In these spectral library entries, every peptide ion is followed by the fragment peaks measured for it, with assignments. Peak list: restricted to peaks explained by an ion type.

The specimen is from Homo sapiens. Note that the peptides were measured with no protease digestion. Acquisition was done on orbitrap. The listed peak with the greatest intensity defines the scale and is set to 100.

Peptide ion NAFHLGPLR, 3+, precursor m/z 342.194
(86.097,73%) Imm-L/I
(110.072,49%) Imm-H
(120.081,14%) Imm-F
(158.092,14%) a2+
(175.120,33%) y1+
(223.156,8%) internal HL-CO
(251.150,7%) internal HL
(285.135,26%) internal FH
(288.204,55%) y2+
(356.173,9%) internal AFH
(385.257,100%) y3+
(398.220,8%) internal FHL
(442.278,70%) y4+
(555.362,71%) y5+
(692.420,71%) y6+
(839.488,27%) y7+
Conf.: near certain

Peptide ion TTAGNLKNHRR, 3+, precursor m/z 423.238
(175.106,10%) a2+
(185.092,5%) b2-H2O+
(203.103,6%) b2+
(243.110,2%) internal AGN
(355.711,1%) y5++
(355.872,2%) y9+++
(460.763,2%) y7-NH3++
(565.300,2%) y4-NH3+
(575.319,2%) y10-NH3++
(693.387,1%) y5-NH3+
(823.501,3%) y6+
(937.542,3%) y7+
(977.542,7%) y8-NH3+
(994.565,31%) y8+
(1048.579,18%) y9-NH3+
(1065.602,100%) y9+
(1166.651,30%) y10+
Conf.: near certain

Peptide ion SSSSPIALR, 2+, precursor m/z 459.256
(70.066,25%) Imm-P
(86.097,9%) Imm-L/I
(147.077,23%) a2+
(157.061,9%) b2-H2O+
(175.072,23%) b2+
(175.120,11%) y1+
(183.150,3%) internal PI-CO
(211.145,1%) internal PI
(244.093,11%) b3-H2O+
(282.182,1%) internal PIA
(288.203,3%) y2+
(319.704,3%) y6-H2O++
(328.709,3%) y6++
(331.126,5%) b4-H2O+
(359.241,8%) y3+
(472.325,11%) y4+
(552.355,2%) y5-NH3+
(569.377,100%) y5+
(656.410,19%) y6+
(725.430,9%) y7-H2O+
(743.443,37%) y7+
Conf.: near certain

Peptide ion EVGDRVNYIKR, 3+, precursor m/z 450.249
(102.056,5%) a1+
(112.088,2%) Imm-R-NH3
(136.076,11%) Imm-Y
(175.120,18%) y1+
(201.124,21%) a2+
(211.108,8%) b2-H2O+
(229.118,3%) b2+
(303.214,8%) y2+
(374.211,3%) y9+++
(416.302,5%) y3+
(474.792,5%) y7++
(539.261,5%) b5-H2O+
(579.365,6%) y4+
(638.329,3%) b6-H2O+
(693.403,3%) y5+
(752.370,10%) b7-H2O+
(915.439,3%) b8-H2O+
(1063.593,3%) y8+
(1103.603,25%) y9-NH3+
(1120.622,100%) y9+
(1219.689,14%) y10+
Conf.: near certain